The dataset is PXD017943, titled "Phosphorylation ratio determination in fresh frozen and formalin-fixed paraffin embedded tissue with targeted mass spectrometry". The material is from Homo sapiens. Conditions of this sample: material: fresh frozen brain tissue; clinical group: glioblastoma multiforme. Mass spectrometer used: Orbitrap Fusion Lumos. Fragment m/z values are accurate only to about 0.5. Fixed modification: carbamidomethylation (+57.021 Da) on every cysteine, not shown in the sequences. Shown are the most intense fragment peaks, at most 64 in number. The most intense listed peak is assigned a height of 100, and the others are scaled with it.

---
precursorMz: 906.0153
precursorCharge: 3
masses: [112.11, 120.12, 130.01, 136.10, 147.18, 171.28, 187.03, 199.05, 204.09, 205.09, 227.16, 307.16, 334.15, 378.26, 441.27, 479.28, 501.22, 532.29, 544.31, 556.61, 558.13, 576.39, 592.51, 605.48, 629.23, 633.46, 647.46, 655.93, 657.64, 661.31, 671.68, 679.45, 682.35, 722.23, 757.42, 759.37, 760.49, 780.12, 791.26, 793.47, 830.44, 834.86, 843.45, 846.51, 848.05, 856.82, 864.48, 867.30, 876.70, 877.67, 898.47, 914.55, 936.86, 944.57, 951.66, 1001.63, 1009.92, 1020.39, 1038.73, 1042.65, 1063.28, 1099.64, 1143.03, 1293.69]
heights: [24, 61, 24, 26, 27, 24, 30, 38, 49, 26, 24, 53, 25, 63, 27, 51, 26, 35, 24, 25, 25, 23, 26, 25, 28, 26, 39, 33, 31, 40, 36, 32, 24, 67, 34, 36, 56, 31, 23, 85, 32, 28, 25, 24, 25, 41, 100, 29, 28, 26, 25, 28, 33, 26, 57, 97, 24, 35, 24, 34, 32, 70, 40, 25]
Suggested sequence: KGGSYTQAASSDS(ph)AQGS(ph)DVS(ph)LTACK (possible, 50%); else KGGSYTQAASS(ph)DSAQGS(ph)DVS(ph)LTACK (unlikely, 15%); else KGGSYTQAAS(ph)SDSAQGS(ph)DVS(ph)LTACK (unlikely, 10%); else KGGSYTQAASS(ph)DS(ph)AQGSDVS(ph)LTACK (unlikely, 10%)
Positional isomers that this scan does not fully resolve.
Protein's organism: Homo sapiens | Precursor neutral mass: 2715.024 Da
Labelled peaks for the leading candidate: 147.18 (y1 +K); 307.16 (y2 +C); 378.26 (y3 +A); 479.28 (y4 +T); 592.51 (y5 +L); 759.37 (y6 +S(ph)); 793.47 (b8); 864.48 (b9 +A); 576.39 (b6-H2O); 846.51 (b9-H2O); 1293.69 (b14-H3PO4); 647.46 (b14-H3PO4²⁺); 760.49 (b15²⁺ or y7-H3PO4); 136.10 (Imm-Y)